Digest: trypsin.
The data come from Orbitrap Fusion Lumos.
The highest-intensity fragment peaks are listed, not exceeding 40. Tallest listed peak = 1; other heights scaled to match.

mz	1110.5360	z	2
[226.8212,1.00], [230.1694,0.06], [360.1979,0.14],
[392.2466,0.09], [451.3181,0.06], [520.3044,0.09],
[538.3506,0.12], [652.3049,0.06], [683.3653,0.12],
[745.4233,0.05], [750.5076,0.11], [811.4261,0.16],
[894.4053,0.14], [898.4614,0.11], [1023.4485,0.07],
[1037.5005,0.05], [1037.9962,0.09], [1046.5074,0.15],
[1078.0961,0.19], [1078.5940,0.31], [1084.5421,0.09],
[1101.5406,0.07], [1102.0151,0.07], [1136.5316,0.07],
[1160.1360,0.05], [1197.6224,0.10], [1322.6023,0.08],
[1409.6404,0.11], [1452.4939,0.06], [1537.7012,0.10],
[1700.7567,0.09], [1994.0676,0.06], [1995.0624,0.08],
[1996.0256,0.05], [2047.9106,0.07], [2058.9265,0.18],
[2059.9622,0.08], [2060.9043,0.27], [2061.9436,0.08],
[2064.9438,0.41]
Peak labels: 811.4261 -> b5; 360.1979 -> y3; 894.4053 -> y7; 683.3653 -> b4; 898.4614 -> b6; 1409.6404 -> y11; 1197.6224 -> b8; 1537.7012 -> y12; 1700.7567 -> y13; 1037.9962 -> b15^2+i; 520.3044 -> b3; 1084.5421 -> b7; 392.2466 -> b1; 1322.6023 -> y10; 1023.4485 -> y8; 1136.5316 -> y9; 1102.0151 -> precursor-NH3^2; 652.3049 -> y5; 1037.5005 -> b15^2
Likeliest peptide: (+304.21)-SGAYQSWIEQNYEGRQ
Conf.: 99%
Mods: a TMTpro tag on the N-terminus; Formula: C91[13C]7H143N25[15N]2O32; Share of listed intensity explained: 34%; Backbone bonds with an ion: 11 of 15; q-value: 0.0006